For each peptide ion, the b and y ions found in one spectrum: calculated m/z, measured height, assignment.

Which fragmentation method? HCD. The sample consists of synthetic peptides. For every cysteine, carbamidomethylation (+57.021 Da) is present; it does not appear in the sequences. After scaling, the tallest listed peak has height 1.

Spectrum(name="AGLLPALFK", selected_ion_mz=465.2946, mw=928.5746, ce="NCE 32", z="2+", mz=[129.066,147.113,242.150,288.181,294.181,344.723,355.234,407.265,478.302,575.355,688.439,801.523,858.545], h=[0.04,0.07,0.61,0.14,0.25,0.02,0.03,0.15,0.07,1.00,0.21,0.03,0.05], annotation=["b2","y1","b3","y5^2+","y2","y6^2+","b4","y3","y4","y5","y6","y7","y8"])

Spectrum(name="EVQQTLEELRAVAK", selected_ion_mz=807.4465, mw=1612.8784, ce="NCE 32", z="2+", mz=[147.113,218.150,229.118,317.218,357.177,388.255,485.235,544.357,565.332,586.283,613.822,629.362,649.341,657.441,693.391,699.367,742.925,786.483,828.410,915.526,1028.610,1129.658,1226.638,1257.716,1297.675,1385.775,1396.743,1467.780], h=[0.25,0.44,0.12,0.08,0.26,0.09,0.09,0.26,0.05,0.11,0.04,0.12,0.07,0.32,0.48,0.02,0.13,0.40,0.04,0.71,0.73,1.00,0.07,0.57,0.06,0.14,0.16,0.10], annotation=["y1","y2","b2","y3","b3","y4","b4","y5","y10^2+","b5","b10^2+","y11^2+","b11^2+","y6","y12^2+","b6","y13^2+","y7","b7","y8","y9","y10","b10","y11","b11","y12","b12","b13"])

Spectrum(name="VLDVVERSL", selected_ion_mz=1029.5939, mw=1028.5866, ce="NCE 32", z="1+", mz=[328.187,375.235,427.255,504.278,526.324,603.346,702.414,811.467,817.441,898.499], h=[0.31,0.23,0.26,0.05,0.07,0.04,1.00,0.22,0.08,0.05], annotation=["b3","y3","b4","y4","b5","y5","y6","b7","y7","b8"])

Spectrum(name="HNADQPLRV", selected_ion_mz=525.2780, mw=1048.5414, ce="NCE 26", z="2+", mz=[252.109,274.187,323.146,332.146,438.173,456.749,466.738,484.324,566.232,612.383,727.410,776.369,798.447,912.490], h=[0.72,0.05,0.10,0.02,0.36,0.04,0.18,0.22,0.14,0.55,0.21,0.04,0.77,1.00], annotation=["b2","y2","b3","b6^2+","b4","y8^2+","b8^2+","y4","b5","y5","y6","b7","y7","y8"])

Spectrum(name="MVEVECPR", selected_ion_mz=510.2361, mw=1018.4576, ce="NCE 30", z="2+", mz=[175.119,231.116,272.172,360.159,432.202,561.245,660.313,789.356,888.424], h=[0.02,0.25,0.39,0.10,0.11,0.25,0.34,1.00,0.18], annotation=["y1","b2","y2","b3","y3","y4","y5","y6","y7"])

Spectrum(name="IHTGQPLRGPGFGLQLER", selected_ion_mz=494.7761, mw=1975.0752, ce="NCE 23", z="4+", mz=[175.119,209.126,251.150,273.156,304.162,329.698,352.198,358.208,417.246,440.239,537.278,545.304,557.809,558.314,631.344,658.388,659.854,715.410,716.396,720.410,780.426], h=[0.03,0.02,0.05,0.06,0.08,0.04,0.01,0.01,0.29,0.06,0.03,0.42,0.21,0.12,0.14,0.03,1.00,0.04,0.20,0.04,0.07], annotation=["y1","y3^2+","b2","y4^2+","y2","y5^2+","b3","y6^2+","y3","b13^3+","b5","y4","b11^2+","b16^3+","b12^2+","y5","b13^2+","y6","b14^2+","y13^2+","b15^2+"])

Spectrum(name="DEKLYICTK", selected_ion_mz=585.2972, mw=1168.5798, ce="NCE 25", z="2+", mz=[147.113,245.077,248.160,373.172,399.215,408.191,463.262,486.256,521.275,527.784,649.319,684.339,762.403,797.423,922.434,925.518,1023.482], h=[0.08,0.12,0.12,0.17,0.01,0.24,0.91,0.39,0.29,1.00,0.10,0.79,0.06,0.67,0.03,0.12,0.02], annotation=["y1","b2","y2","b3","y6^2+","y3","y7^2+","b4","y4","y8^2+","b5","y5","b6","y6","b7","y7","b8"])